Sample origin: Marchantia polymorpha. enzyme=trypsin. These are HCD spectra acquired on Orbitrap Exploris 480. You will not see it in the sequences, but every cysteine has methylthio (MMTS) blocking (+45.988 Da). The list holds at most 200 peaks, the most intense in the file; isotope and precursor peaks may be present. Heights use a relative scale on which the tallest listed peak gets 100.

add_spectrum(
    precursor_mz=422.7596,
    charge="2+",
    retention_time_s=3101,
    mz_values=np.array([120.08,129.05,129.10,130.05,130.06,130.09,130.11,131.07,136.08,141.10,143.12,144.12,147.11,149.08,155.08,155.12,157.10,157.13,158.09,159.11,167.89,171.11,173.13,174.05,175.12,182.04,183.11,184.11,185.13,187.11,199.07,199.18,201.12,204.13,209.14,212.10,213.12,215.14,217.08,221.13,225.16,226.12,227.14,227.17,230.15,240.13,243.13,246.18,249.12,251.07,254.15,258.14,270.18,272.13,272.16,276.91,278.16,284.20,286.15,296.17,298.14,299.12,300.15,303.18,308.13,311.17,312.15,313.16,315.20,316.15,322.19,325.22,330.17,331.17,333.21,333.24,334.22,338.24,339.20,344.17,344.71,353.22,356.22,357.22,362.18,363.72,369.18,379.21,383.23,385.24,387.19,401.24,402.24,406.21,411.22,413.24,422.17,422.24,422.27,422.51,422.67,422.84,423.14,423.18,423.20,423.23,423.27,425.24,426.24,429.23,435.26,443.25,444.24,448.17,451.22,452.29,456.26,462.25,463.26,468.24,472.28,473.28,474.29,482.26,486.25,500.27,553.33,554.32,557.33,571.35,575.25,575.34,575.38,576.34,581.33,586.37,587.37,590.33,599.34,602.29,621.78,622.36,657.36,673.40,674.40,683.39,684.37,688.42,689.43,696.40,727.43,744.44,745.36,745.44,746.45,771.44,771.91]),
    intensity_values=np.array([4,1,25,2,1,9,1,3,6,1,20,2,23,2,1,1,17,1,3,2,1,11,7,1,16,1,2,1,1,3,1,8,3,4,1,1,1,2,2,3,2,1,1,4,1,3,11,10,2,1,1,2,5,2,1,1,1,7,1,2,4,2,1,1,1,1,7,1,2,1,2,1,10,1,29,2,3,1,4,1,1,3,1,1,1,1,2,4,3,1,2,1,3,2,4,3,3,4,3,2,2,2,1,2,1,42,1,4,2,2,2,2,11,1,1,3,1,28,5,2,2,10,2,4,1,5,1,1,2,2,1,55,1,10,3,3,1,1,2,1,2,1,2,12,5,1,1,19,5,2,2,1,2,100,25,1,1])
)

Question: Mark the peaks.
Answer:
147.11: y1
246.18: y2
333.21: y3
462.25: y4
575.34: y5
688.42: y6
344.71: y6(2+)
745.44: y7
157.10: b2
270.18: b3
599.34: b6
130.09: y1-NH3
315.20: y3-H2O
444.24: y4-H2O
557.33: y5-H2O
727.43: y7-H2O
581.33: b6-H2O
129.10: a2
571.35: a6
143.12: internal GI-CO
159.11: internal SV-CO
171.11: internal GI
187.11: internal SV
199.07: internal ES-H2O
199.18: internal II-CO
215.14: internal IE-CO
217.08: internal ES
227.17: internal II
243.13: internal IE
284.20: internal GII
298.14: internal ESV-H2O
312.15: internal IES-H2O
316.15: internal ESV
330.17: internal IES
356.22: internal IIE
413.24: internal GIIE
429.23: internal IESV
443.25: internal IIES
144.12: internal GI-CO M+1
313.16: internal IES-H2O M+1
331.17: internal IES M+1
334.22: y3 M+1
463.26: y4 M+1
576.34: y5 M+1
689.43: y6 M+1
746.45: y7 M+1

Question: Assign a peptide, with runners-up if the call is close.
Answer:
1. VGIIESVK: firm

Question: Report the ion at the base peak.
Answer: m/z 745.44 represents y7, namely the last 7 residues (GIIESVK), charge 1+.

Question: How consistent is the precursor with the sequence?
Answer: The expected m/z is 422.7606, making the error -2.3 ppm.

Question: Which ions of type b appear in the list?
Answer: b2, b3 and b6.